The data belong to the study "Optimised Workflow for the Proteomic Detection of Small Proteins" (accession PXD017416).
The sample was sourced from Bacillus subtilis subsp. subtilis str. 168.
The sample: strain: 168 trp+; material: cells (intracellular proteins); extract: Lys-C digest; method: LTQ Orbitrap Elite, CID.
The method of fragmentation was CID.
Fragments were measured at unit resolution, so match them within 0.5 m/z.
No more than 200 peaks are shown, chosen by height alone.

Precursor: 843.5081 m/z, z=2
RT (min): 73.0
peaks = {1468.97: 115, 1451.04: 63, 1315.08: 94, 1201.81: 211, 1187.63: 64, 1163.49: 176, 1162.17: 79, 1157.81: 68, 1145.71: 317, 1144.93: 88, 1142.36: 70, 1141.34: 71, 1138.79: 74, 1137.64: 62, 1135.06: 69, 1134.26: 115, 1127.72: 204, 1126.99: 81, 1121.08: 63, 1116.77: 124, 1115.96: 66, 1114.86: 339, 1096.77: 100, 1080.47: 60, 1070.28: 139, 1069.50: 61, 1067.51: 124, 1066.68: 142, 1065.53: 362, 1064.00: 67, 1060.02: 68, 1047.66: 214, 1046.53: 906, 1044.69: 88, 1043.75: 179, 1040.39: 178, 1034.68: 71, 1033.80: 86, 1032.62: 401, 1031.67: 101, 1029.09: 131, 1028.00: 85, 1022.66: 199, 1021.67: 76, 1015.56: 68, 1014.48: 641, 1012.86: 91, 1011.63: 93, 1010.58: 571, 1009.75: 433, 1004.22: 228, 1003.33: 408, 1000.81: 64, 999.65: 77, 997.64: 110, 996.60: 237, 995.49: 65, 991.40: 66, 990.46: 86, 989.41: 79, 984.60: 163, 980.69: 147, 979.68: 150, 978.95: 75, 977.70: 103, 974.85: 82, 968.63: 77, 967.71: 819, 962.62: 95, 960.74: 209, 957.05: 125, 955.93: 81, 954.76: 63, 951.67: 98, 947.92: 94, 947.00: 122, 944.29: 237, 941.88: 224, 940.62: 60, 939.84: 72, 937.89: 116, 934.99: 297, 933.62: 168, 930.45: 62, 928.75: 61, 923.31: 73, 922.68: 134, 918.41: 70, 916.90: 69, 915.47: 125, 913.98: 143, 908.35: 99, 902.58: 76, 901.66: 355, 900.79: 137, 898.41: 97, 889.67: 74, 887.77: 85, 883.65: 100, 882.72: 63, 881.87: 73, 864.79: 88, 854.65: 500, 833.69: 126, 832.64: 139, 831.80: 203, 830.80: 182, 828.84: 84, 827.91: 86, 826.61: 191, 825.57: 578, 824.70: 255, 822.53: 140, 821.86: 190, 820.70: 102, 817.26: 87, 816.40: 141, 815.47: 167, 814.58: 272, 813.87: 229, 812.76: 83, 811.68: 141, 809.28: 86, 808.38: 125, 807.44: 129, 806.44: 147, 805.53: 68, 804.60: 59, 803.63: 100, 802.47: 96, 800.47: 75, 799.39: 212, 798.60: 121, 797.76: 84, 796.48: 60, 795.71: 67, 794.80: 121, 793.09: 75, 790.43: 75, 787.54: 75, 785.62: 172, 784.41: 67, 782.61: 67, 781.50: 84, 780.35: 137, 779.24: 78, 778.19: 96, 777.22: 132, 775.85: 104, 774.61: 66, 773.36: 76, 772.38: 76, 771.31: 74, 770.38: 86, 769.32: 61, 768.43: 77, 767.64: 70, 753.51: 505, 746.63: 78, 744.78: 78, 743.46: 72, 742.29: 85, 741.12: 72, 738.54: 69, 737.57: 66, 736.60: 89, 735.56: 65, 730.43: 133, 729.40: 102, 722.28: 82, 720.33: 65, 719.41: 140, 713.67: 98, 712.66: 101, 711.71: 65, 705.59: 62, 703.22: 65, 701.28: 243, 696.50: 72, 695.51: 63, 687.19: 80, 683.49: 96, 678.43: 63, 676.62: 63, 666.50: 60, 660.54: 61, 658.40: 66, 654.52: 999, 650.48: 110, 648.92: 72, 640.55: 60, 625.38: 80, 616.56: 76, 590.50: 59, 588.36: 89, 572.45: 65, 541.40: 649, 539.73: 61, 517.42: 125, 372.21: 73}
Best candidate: EIELSFLTVLPLIAK
Posterior probability: 99%
PTMs: none | Chemical formula: C81H136N16O22 | Mass error: +0.1 ppm | Cleavages seen: 9 of 14 | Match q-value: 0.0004 | Species: Bacillus subtilis | Order not shown by the fragments: E1-E3, P11-I13, A14-K15
Matched peaks: b3 372.21, y5 541.40, b5 572.45, y6 654.52, b6 719.41, b6 isotope 720.33, y7-NH3 736.60, y7 753.51, y8 854.65, b8 933.62, y9 967.71, y9 isotope 968.63, b9 1032.62, b9 isotope 1033.80, y10-H2O 1096.77, y10 1114.86, y10 isotope 1115.96, b10-H2O 1127.72, b10 1145.71, y11 1201.81, b13 1468.97